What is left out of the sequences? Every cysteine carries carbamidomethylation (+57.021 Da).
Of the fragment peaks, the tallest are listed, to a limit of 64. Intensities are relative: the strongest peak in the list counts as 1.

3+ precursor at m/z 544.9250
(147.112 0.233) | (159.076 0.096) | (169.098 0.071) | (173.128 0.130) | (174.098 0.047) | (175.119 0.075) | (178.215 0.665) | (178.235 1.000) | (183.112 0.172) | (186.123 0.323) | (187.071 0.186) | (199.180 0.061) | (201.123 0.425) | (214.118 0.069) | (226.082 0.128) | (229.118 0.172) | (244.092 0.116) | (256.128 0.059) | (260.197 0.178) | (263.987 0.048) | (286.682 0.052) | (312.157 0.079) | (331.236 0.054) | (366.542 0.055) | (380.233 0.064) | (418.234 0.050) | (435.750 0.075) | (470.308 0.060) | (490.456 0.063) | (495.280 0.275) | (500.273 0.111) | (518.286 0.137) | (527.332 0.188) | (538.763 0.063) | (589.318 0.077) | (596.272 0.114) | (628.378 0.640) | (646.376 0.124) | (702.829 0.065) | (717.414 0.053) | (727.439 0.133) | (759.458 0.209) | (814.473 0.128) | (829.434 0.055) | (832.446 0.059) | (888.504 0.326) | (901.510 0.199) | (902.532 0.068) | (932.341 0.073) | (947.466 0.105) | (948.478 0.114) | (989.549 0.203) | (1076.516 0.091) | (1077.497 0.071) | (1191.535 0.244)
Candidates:
  VENVDEDDKEEALK (99%)
Molecular formula: C67H109N17O30; Calculated monoisotopic mass: 1631.7526 Da; Mass error: +0.3 ppm; Share of listed intensity explained: 23%; Backbone bonds with an ion: 10 of 13; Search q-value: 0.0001; Residues the ladder does not order: V1-E2, N3-V4
Labelled peaks:
(147.112 0.233) (y1+) | (159.076 0.096) (?) | (169.098 0.071) (?) | (173.128 0.130) (?) | (174.098 0.047) (?) | (175.119 0.075) (?) | (178.215 0.665) (?) | (178.235 1.000) (?) | (183.112 0.172) (?) | (186.123 0.323) (?) | (187.071 0.186) (?) | (199.180 0.061) (?) | (201.123 0.425) (a2+) | (214.118 0.069) (?) | (226.082 0.128) (?) | (229.118 0.172) (b2+) | (244.092 0.116) (?) | (256.128 0.059) (?) | (260.197 0.178) (y2+) | (263.987 0.048) (?) | (286.682 0.052) (?) | (312.157 0.079) (?) | (331.236 0.054) (y3+) | (366.542 0.055) (?) | (380.233 0.064) (?) | (418.234 0.050) (?) | (435.750 0.075) (?) | (470.308 0.060) (?) | (490.456 0.063) (?) | (495.280 0.275) (?) | (500.273 0.111) (?) | (518.286 0.137) (?) | (527.332 0.188) (?) | (538.763 0.063) (y9++) | (589.318 0.077) (y5+) | (596.272 0.114) (y10++) | (628.378 0.640) (?) | (646.376 0.124) (?) | (702.829 0.065) (y12++) | (717.414 0.053) (y6+) | (727.439 0.133) (?) | (759.458 0.209) (?) | (814.473 0.128) (?) | (829.434 0.055) (?) | (832.446 0.059) (y7+) | (888.504 0.326) (?) | (901.510 0.199) (?) | (902.532 0.068) (?) | (932.341 0.073) (?) | (947.466 0.105) (y8+) | (948.478 0.114) (y8+ iso1) | (989.549 0.203) (?) | (1076.516 0.091) (y9+) | (1077.497 0.071) (?) | (1191.535 0.244) (y10+)

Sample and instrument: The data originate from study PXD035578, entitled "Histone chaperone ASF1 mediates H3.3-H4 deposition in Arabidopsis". Source species: Arabidopsis thaliana. The study asks whether the Arabidopsis histone chaperone ASF1 works with the HIRA (H3.3) or CAF-1 (H3.1) deposition pathway. Immunoprecipitation-mass spectrometry of tagged ASF1A and ASF1B from inflorescences identified interacting proteins, alongside genetic, chromatin and transcriptomic analyses of asf1 mutants. The sample: strain: Col-0; method: IP-MS, 140 min gradient, Orbitrap. Digestion of the proteins employed trypsin. MS2 fragmentation method: HCD.